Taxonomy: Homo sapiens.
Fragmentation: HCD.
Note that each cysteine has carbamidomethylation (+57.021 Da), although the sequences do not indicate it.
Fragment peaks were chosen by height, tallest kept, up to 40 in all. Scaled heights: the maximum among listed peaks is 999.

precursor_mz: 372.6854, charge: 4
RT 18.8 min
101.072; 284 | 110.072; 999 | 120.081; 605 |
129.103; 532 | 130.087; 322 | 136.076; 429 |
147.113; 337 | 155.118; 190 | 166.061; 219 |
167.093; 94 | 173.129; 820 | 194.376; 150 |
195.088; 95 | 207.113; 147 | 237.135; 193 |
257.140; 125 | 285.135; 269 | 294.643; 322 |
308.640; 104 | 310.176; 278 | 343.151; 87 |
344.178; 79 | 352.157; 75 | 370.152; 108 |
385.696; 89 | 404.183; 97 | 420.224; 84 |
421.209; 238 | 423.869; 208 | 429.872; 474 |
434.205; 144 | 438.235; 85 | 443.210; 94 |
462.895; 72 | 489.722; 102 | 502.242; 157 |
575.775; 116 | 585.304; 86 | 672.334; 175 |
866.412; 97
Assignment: TVHFHGHSFQYK
Assignment confidence: confident
Elemental formula: C70H94N20O17; Calculated mass: 1486.7106 Da; Matched intensity: 77%; Bond coverage: 10 of 11; Neutral mass: 1486.712 Da; Order not shown by the fragments: G6-H7
Fragment annotation:
101.072; 284 <immonium Q> | 110.072; 999 <immonium H> | 120.081; 605 <immonium F> |
129.103; 532 <y1-H2O> | 130.087; 322 <y1-NH3> | 136.076; 429 <immonium Y> |
147.113; 337 <y1> | 155.118; 190 <?> | 166.061; 219 <?> |
167.093; 94 <HG-CO internal> | 173.129; 820 <a2> | 194.376; 150 <?> |
195.088; 95 <HG internal> | 207.113; 147 <?> | 237.135; 193 <VH internal> |
257.140; 125 <HF-CO internal> | 285.135; 269 <HF internal> | 294.643; 322 <?> |
308.640; 104 <?> | 310.176; 278 <y2> | 343.151; 87 <?> |
344.178; 79 <?> | 352.157; 75 <?> | 370.152; 108 <?> |
385.696; 89 <?> | 404.183; 97 <?> | 420.224; 84 <y3-H2O> |
421.209; 238 <y3-NH3> | 423.869; 208 <?> | 429.872; 474 <y10+++> |
434.205; 144 <?> | 438.235; 85 <y3> | 443.210; 94 <b8-H2O++> |
462.895; 72 <y11+++> | 489.722; 102 <?> | 502.242; 157 <y8++> |
575.775; 116 <y9++> | 585.304; 86 <y4> | 672.334; 175 <y5> |
866.412; 97 <y7>